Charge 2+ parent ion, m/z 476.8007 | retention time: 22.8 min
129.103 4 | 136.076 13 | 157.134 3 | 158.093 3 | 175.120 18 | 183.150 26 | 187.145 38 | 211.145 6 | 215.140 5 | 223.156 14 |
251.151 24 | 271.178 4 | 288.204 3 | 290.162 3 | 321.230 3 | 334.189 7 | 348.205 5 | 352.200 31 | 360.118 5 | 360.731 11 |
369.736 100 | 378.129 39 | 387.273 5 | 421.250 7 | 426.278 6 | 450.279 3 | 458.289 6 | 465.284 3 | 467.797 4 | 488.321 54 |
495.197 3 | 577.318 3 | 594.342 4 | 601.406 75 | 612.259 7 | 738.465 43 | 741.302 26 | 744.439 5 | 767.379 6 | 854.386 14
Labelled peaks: y6^2+ (369.736), y5 (601.406), y4 (488.321), y6 (738.465), a2 (187.145), b3 (352.200), int. LH (251.151), y1 (175.120), int. LH-28 (223.156), y6-18^2+ (360.731), b3-18 (334.189), y7^2+ (426.278), b2 (215.140), y3 (387.273), parent-18^2+ (467.797), y2-17 (271.178), y1-17 (158.093), b4 (465.284), y2 (288.204)
Hits: {"TLHLTVLR": "almost certain"}
Modifications: none; Calculated monoisotopic mass: 951.5866 Da; Precursor mass error: +0.3 ppm; Intensity explained: 70%; Neutral mass: 951.587 Da; Residues the ladder does not order: none

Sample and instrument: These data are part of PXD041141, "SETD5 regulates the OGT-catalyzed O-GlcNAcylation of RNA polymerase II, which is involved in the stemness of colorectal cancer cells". The sample analysed here came from Homo sapiens. Digestion enzyme: trypsin. Setup: Orbitrap Fusion Lumos, HCD.